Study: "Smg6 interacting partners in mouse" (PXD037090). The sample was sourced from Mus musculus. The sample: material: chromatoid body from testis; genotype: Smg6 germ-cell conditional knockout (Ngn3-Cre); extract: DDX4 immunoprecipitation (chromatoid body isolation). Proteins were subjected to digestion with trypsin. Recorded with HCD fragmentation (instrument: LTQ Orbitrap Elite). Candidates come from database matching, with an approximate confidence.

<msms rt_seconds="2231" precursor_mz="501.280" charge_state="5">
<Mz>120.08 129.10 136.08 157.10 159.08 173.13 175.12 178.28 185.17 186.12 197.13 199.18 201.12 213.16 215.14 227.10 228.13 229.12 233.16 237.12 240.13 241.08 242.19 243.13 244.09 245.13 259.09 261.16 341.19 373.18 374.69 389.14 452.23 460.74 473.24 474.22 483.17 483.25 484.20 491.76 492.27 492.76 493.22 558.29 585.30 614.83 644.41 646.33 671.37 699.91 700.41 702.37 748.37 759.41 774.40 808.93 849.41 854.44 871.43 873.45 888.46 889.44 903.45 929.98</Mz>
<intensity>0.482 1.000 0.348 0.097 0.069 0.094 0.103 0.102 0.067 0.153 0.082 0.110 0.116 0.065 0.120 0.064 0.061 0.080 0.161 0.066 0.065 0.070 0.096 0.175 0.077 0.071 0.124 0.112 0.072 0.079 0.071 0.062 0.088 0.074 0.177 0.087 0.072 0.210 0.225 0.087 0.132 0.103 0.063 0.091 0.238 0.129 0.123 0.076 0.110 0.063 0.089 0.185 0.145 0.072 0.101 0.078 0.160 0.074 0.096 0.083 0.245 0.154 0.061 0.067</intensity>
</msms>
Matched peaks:
* 585.30 = y5
* 748.37 = y6 +Y
* 374.69 = y6^2
* 849.41 = y7 +T
* 702.37 = y12^2
* 808.93 = y14^2 +NV
* 873.45 = y15^2 +E
* 929.98 = y16^2 +L
* 157.10 = b2 +GV
* 644.41 = b6
* 201.12 = y2-NH3
* 129.10 = a2
* 242.19 = a3
* 120.08 = Imm-F
* 136.08 = Imm-Y
Sequence: GVLKVFLENVIRDAVTYTEHAK
Posterior probability: 0.90
PTMs: none
Calculated monoisotopic mass: 2501.3642 Da
Intensity explained: 40%
Backbone bonds with an ion: 8 of 21
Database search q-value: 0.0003
Neutral mass: 2501.364 Da